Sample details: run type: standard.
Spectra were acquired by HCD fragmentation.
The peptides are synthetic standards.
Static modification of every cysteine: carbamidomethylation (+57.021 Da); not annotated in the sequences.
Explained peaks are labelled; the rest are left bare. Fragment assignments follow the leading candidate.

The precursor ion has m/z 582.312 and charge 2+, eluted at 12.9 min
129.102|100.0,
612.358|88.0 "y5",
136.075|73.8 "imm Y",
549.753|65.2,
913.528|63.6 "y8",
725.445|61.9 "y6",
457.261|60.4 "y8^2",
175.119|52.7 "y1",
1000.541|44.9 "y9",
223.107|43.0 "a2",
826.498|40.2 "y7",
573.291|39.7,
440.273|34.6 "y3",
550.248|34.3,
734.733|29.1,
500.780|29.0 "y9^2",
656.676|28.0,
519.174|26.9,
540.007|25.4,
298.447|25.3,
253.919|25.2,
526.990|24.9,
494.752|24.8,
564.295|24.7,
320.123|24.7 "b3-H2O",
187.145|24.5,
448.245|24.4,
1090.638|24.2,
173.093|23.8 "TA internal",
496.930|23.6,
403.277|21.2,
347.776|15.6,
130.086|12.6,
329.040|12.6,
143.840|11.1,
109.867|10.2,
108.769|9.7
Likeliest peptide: YSSTLTAHKR, probability 99%
PTMs: none | Matched intensity: 49% | Backbone bonds with an ion: 7 of 9 | Neutral mass: 1162.609 Da